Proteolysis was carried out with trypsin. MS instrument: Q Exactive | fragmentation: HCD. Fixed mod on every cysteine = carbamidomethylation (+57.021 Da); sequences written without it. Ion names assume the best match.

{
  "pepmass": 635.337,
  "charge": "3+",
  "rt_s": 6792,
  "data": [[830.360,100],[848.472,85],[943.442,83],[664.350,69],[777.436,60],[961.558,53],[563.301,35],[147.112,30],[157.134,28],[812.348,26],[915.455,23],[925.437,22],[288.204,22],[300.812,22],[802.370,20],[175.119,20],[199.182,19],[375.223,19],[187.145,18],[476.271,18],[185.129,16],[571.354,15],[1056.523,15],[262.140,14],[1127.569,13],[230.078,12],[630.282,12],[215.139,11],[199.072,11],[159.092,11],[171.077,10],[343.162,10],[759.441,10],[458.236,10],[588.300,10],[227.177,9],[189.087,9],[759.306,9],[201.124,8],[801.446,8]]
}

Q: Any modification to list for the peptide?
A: No reportable modification.

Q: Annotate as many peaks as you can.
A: [(147.11, "y1"), (157.13, "AI-CO internal"), (185.13, "AI internal"), (187.15, "LT-CO internal"), (189.09, "a2"), (199.07, "b2-H2O"), (199.18, "IL-CO internal"), (215.14, "LT internal"), (227.18, "IL internal"), (262.14, "y2"), (375.22, "y3"), (476.27, "y4"), (563.30, "y5"), (664.35, "y6"), (777.44, "y7"), (802.37, "a7"), (812.35, "b7-H2O"), (830.36, "b7"), (848.47, "y8"), (915.46, "a8"), (925.44, "b8-H2O"), (943.44, "b8"), (961.56, "y9"), (1056.52, "b9"), (1127.57, "b10")]

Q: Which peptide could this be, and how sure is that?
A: ESEREQAILALTSTLDK - secure, 99%